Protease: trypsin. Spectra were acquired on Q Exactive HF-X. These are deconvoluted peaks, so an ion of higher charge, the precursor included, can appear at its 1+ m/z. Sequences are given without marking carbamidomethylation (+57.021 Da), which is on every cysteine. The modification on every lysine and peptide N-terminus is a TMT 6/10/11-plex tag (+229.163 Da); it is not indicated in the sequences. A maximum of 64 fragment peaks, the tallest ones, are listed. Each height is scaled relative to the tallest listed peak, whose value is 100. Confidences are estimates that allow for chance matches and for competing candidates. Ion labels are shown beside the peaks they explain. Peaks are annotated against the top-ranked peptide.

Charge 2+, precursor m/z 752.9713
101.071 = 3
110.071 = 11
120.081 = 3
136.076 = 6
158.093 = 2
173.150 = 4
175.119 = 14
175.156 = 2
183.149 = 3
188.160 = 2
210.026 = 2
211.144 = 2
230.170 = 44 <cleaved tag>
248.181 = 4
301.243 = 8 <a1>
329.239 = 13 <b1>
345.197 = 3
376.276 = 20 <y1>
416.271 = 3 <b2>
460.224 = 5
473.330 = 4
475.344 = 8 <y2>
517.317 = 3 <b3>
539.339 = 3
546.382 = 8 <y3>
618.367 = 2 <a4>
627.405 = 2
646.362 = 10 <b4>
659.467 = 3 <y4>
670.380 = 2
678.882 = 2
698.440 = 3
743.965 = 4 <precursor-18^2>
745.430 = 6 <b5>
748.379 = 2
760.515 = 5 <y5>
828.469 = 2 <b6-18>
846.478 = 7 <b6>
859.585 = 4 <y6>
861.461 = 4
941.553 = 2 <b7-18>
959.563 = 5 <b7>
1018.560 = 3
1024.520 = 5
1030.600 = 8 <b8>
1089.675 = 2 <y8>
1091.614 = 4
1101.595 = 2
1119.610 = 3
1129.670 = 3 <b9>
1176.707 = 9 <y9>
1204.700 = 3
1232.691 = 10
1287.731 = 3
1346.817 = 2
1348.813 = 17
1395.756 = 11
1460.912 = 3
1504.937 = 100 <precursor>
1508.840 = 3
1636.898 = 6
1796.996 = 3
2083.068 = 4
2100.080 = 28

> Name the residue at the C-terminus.
K, lysine.

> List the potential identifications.
VSTEVTLAVK (confidence 99%)

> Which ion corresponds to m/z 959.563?
Ion b7 is the peak at m/z 959.563: the first 7 residues (VSTEVTL), charge 1+.

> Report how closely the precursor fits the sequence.
The m/z should be 752.9712 in theory, so the error is +0.2 ppm.